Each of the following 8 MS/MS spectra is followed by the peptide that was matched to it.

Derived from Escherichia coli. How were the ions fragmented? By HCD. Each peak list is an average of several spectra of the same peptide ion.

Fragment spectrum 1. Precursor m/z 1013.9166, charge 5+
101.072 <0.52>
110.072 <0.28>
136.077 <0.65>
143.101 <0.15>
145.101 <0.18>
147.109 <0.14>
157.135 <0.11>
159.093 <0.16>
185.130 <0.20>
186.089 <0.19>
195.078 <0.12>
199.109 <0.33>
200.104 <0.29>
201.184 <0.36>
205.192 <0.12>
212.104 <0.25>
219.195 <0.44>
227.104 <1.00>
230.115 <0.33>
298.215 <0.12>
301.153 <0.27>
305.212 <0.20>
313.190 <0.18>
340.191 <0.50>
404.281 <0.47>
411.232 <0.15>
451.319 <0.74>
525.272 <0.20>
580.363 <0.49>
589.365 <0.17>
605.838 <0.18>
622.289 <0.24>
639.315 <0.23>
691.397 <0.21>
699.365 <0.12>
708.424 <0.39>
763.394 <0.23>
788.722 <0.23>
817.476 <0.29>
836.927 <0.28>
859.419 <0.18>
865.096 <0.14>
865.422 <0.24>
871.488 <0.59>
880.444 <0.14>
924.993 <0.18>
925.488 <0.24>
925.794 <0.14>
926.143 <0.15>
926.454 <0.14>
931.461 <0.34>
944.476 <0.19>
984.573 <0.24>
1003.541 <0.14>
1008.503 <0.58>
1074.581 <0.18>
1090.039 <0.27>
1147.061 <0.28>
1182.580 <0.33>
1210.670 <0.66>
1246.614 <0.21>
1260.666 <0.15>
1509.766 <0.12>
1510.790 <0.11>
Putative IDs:
1. (+304.21)-VGQIDGEAWHQFSQQYNAQTQALLAQPEIANNPELYQEK(+304.21): 99%
Modifications: an iTRAQ 8-plex tag on the N-terminus and an iTRAQ 8-plex tag on K39 | Chemical formula: C211[13C]14H342N60[15N]2O71 | Protein match: Protein YdgA (ydgA, P77804) | Organism: Escherichia coli | Order taken from the database: G2-Q3, I4-D5, G6-E7, T20-Q26, P27-N32, P33-E34
Fragment annotation: 101.072 -> imm Q; 110.072 -> imm H; 136.077 -> imm Y; 157.135 -> int AL-CO; 159.093 -> imm W; 185.130 -> int AL; 186.089 -> int GQ; 199.109 -> int PE-CO; 200.104 -> int AQ; 212.104 -> int NP; 227.104 -> int PE; 230.115 -> int QT; 298.215 -> int ALL; 301.153 -> int AQT; 305.212 -> cleaved tag; 313.190 -> int QAL; 340.191 -> int PEI; 404.281 -> b1; 411.232 -> int PEIA; 451.319 -> y1; 525.272 -> int PEIAN; 580.363 -> y2; 589.365 -> b3; 605.838 -> y7++; 639.315 -> int PEIANN; 691.397 -> y3-NH3; 699.365 -> b10++; 708.424 -> y3; 763.394 -> b11++; 817.476 -> b5; 836.927 -> b12++; 871.488 -> y4; 880.444 -> b13++; 924.993 -> y13++; 925.488 -> y13++ isotope; 944.476 -> b14++; 984.573 -> y5; 1003.541 -> b7; 1008.503 -> b15++; 1074.581 -> b8; 1090.039 -> b16++; 1147.061 -> b17++; 1182.580 -> b18++; 1210.670 -> y7; 1246.614 -> b19++; 1260.666 -> b9

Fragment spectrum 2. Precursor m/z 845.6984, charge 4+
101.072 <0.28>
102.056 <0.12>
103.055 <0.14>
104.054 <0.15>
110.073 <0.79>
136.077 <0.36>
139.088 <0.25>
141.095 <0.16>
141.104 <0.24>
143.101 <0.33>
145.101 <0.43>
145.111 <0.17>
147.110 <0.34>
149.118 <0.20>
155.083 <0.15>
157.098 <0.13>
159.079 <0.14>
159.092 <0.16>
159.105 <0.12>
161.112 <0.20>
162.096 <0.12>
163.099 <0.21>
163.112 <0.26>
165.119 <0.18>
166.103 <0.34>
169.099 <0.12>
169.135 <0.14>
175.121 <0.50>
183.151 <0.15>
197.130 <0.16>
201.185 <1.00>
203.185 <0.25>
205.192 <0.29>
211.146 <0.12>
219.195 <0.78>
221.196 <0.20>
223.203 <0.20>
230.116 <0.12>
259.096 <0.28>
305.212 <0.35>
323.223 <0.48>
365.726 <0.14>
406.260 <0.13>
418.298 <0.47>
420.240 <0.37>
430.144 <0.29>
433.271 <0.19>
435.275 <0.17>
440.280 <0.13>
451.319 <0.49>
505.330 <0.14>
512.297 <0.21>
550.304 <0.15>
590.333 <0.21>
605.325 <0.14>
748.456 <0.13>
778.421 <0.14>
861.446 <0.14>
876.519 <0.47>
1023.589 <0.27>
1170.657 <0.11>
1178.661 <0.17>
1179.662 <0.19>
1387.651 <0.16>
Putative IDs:
1. (+304.21)-TVATAQFFITGAFPGC(+57.02)DIPVHHQEK(+304.21): 90%
Modifications: an iTRAQ 8-plex tag on the N-terminus, carbamidomethylation on C16 and an iTRAQ 8-plex tag on K25 | Chemical formula: C140[13C]14H235N39[15N]2O42S | Protein match: Glucose-1-phosphatase (agp, P19926) | Organism: Escherichia coli | Order taken from the database: A3-A5, I9-I18, P19-E24
Fragment annotation: 101.072 -> imm Q; 102.056 -> imm E; 110.073 -> imm H; 305.212 -> cleaved tag; 406.260 -> b1; 451.319 -> y1; 505.330 -> b2; 748.456 -> b5; 876.519 -> b6; 1023.589 -> b7; 1170.657 -> b8; 1178.661 -> y7; 1179.662 -> y7 isotope

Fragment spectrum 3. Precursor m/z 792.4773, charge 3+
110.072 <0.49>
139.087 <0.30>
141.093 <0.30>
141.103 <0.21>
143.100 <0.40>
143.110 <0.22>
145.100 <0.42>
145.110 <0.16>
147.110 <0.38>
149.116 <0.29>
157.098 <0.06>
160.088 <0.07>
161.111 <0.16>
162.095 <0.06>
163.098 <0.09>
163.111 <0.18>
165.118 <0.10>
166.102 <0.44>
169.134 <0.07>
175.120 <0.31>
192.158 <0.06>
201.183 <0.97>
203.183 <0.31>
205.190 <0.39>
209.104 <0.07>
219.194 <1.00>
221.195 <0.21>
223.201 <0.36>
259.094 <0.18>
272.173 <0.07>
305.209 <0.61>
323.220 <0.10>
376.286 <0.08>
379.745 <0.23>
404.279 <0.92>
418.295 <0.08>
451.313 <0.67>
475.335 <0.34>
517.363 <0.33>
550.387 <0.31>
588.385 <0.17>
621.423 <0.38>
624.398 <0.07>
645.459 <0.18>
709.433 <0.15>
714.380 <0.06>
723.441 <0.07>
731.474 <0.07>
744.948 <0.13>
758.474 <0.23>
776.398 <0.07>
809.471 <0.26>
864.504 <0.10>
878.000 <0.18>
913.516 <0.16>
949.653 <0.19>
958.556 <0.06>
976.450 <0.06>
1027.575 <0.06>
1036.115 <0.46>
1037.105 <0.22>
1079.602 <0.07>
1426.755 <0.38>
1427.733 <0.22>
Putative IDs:
1. (+304.21)-VLK(+304.21)PEAGNAEHAVK(+304.21): 99%
Modifications: an iTRAQ 8-plex tag on the N-terminus, an iTRAQ 8-plex tag on K3 and an iTRAQ 8-plex tag on K14 | Chemical formula: C85[13C]21H179N28[15N]3O29 | Protein match: Phosphoglucomutase (pgm, P36938) | Organism: Escherichia coli | Order taken from the database: P4-E5, A6-N8
Fragment annotation: 110.072 -> imm H; 305.209 -> cleaved tag; 376.286 -> a1; 379.745 -> y4++; 404.279 -> b1; 451.313 -> y1; 475.335 -> b3++; 517.363 -> b2; 550.387 -> y2; 588.385 -> b5++; 621.423 -> y3; 709.433 -> b8++; 744.948 -> b9++; 758.474 -> y4; 809.471 -> b10++; 878.000 -> b11++; 913.516 -> b12++; 949.653 -> b3; 958.556 -> y6; 1426.755 -> y11

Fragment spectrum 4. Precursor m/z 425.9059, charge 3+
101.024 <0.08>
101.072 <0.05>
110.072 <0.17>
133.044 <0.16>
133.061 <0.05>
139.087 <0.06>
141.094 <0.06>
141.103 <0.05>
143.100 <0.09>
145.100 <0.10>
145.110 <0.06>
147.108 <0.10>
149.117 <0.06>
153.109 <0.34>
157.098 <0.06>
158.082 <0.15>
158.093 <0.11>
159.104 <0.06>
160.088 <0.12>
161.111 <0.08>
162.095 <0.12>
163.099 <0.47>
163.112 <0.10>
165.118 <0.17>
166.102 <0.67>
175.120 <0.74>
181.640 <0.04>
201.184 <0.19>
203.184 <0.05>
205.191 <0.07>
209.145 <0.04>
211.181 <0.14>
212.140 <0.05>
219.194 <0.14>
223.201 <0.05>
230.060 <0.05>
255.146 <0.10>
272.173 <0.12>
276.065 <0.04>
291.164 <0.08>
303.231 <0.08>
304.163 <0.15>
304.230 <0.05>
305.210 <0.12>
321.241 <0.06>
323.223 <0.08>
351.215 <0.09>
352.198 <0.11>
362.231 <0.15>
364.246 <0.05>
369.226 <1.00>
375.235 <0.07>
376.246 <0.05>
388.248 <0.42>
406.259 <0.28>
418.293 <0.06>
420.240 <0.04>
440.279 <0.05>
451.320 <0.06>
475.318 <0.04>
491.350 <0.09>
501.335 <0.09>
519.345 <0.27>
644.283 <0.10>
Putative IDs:
1. (+304.21)-TLLC(+57.02)DPPR: 99%
Modifications: an iTRAQ 8-plex tag on the N-terminus and carbamidomethylation on C4 | Chemical formula: C48[13C]7H94N15[15N]O16S | Protein match: Erythronate-4-phosphate dehydrogenase (pdxB, P05459) | Organism: Escherichia coli | Order taken from the database: C4-D5
Fragment annotation: 133.044 -> imm C(cam); 158.093 -> y1-NH3; 175.120 -> y1; 255.146 -> y2-NH3; 272.173 -> y2; 305.210 -> cleaved tag; 351.215 -> y3-H2O; 352.198 -> y3-NH3; 369.226 -> y3; 406.259 -> b1; 491.350 -> a2; 501.335 -> b2-H2O; 519.345 -> b2; 644.283 -> y5

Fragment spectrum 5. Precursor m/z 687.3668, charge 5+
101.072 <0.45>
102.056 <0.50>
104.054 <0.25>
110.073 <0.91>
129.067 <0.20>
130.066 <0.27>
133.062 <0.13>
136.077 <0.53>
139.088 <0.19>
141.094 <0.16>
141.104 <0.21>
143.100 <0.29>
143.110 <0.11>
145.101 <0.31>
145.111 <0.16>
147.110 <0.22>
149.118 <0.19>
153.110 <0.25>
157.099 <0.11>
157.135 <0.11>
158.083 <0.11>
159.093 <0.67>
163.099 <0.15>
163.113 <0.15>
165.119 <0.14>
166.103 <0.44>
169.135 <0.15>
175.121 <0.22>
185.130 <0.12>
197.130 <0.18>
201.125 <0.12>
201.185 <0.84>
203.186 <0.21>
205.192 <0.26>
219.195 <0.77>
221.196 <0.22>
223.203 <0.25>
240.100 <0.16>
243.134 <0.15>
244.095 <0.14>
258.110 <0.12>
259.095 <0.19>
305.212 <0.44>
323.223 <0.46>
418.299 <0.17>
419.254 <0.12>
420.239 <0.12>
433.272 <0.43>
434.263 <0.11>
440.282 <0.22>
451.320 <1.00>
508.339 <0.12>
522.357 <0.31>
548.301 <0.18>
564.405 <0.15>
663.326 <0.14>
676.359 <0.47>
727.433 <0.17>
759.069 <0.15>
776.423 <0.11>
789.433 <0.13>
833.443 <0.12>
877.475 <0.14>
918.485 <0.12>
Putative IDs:
1. (+304.21)-QN(+0.98)QLEQLAEQYDELK(+304.21)HEFEK(+304.21): 90%
Modifications: an iTRAQ 8-plex tag on the N-terminus, deamidation on N2, an iTRAQ 8-plex tag on K15 and an iTRAQ 8-plex tag on K20 | Chemical formula: C131[13C]21H238N37[15N]3O49 | Protein match: DNA-directed RNA polymerase subunit beta (rpoB, P0A8V2) | Organism: Escherichia coli | Order taken from the database: L4-E5, Q6-E17, F18-E19
Fragment annotation: 101.072 -> imm Q; 102.056 -> imm E; 110.073 -> imm H; 136.077 -> imm Y; 305.212 -> cleaved tag; 433.272 -> b1; 451.320 -> y1; 548.301 -> b2; 676.359 -> b3; 727.433 -> y3; 918.485 -> b5

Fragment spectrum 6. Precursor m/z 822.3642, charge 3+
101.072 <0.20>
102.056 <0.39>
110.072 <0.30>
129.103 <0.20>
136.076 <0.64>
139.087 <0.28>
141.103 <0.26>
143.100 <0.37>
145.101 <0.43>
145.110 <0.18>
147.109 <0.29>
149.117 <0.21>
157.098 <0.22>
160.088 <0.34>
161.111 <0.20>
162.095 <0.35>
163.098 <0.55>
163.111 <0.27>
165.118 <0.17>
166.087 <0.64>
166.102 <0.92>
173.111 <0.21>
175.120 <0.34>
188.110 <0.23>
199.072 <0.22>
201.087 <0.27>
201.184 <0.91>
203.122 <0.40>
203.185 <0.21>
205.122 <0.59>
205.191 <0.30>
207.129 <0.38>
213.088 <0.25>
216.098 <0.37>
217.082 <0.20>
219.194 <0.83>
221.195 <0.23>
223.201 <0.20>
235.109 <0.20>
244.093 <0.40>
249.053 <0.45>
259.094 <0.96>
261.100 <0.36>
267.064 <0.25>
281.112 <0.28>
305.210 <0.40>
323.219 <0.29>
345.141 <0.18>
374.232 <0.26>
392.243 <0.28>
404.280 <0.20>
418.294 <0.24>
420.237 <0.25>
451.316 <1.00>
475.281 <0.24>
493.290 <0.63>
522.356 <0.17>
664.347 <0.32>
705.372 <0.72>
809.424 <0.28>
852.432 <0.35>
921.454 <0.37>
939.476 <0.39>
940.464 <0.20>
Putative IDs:
1. (+304.21)-STPDFSVDDSEGVAETNEDF: 90%
Modifications: an iTRAQ 8-plex tag on the N-terminus | Chemical formula: C97[13C]7H153N24[15N]O44 | Protein match: Protein RecA (recA, P0A7G6) | Organism: Escherichia coli | Order taken from the database: P3-D4, V7-E18
Fragment annotation: 102.056 -> imm E; 166.087 -> y1; 281.112 -> y2; 305.210 -> cleaved tag; 392.243 -> b1; 475.281 -> b2-H2O; 493.290 -> b2; 705.372 -> b4; 852.432 -> b5; 921.454 -> b6-H2O; 939.476 -> b6; 940.464 -> b6 isotope

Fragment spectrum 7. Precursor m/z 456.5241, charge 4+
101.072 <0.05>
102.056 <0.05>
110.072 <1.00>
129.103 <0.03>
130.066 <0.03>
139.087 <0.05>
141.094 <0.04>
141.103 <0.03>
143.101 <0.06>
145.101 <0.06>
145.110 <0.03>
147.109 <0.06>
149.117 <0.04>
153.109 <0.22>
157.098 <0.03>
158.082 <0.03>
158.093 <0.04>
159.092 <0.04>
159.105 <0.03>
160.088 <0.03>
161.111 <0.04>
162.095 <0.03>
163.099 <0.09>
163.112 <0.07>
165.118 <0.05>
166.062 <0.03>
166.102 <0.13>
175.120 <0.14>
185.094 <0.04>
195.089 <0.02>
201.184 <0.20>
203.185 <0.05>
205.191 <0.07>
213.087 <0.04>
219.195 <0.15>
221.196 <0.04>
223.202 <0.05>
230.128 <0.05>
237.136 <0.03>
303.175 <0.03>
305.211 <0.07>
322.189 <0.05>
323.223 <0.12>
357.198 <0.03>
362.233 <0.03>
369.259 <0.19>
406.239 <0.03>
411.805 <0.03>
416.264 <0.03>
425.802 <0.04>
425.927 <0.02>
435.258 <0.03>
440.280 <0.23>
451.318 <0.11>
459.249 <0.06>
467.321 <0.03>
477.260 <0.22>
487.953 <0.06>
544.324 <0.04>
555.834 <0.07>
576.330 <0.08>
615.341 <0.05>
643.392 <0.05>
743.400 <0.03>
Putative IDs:
1. (+304.21)-K(+304.21)ITEQGVHFR: 99%
Modifications: an iTRAQ 8-plex tag on the N-terminus and an iTRAQ 8-plex tag on K1 | Chemical formula: C68[13C]14H135N23[15N]2O21 | Protein match: Queuine tRNA-ribosyltransferase (tgt, P0A847) | Organism: Escherichia coli | Order taken from the database: T3-E4, G6-V7
Fragment annotation: 101.072 -> imm Q; 102.056 -> imm E; 110.072 -> imm H; 158.093 -> y1-NH3; 175.120 -> y1; 230.128 -> y3++; 305.211 -> cleaved tag; 322.189 -> y2; 369.259 -> b1++; 425.802 -> b2++; 459.249 -> y3; 467.321 -> b3-H2O++; 615.341 -> y5; 743.400 -> y6

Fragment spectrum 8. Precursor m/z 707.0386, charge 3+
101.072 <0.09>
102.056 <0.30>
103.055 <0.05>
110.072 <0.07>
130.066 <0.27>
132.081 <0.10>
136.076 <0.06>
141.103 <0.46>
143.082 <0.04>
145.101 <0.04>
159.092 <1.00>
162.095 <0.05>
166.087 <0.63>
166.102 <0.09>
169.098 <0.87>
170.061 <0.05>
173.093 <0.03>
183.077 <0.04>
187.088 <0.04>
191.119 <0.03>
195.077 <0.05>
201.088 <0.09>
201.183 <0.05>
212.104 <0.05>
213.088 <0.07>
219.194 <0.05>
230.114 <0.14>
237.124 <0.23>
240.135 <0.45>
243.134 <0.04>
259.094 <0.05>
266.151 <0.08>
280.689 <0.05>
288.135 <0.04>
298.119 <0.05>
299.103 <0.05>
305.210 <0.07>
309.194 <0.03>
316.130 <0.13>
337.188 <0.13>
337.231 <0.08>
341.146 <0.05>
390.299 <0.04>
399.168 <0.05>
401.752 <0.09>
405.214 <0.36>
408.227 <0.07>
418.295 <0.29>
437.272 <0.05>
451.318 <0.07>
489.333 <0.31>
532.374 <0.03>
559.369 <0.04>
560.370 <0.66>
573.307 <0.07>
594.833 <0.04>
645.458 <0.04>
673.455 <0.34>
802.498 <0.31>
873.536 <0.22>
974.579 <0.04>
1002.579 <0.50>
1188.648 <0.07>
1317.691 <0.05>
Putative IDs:
1. (+304.21)-LAAIEAEWETQPAPAAF: 99%
Modifications: an iTRAQ 8-plex tag on the N-terminus | Chemical formula: C91[13C]7H147N22[15N]O29 | Protein match: Cytochrome bd-I ubiquinol oxidase subunit 1 (cydA, P0ABJ9) | Organism: Escherichia coli | Order taken from the database: T10-Q11, P12-A13, P14-A15
Fragment annotation: 101.072 -> imm Q; 102.056 -> imm E; 141.103 -> int PA-CO; 143.082 -> int AA; 159.092 -> imm W; 166.087 -> y1; 169.098 -> int PA; 173.093 -> int EA-CO; 183.077 -> int EA-H2O; 201.088 -> int EA; 212.104 -> int TQ-H2O; 230.114 -> int TQ; 237.124 -> y2; 240.135 -> int APA; 243.134 -> int IE; 266.151 -> int PAP; 288.135 -> int EW-CO; 298.119 -> int EW-H2O; 305.210 -> cleaved tag; 316.130 -> int EW; 337.188 -> int PAPA; 390.299 -> a1; 405.214 -> y4; 408.227 -> int PAPAA; 418.295 -> b1; 489.333 -> b2; 532.374 -> a3; 560.370 -> b3; 573.307 -> y6; 645.458 -> a4; 673.455 -> b4; 802.498 -> b5; 873.536 -> b6; 974.579 -> a7; 1002.579 -> b7; 1188.648 -> b8; 1317.691 -> b9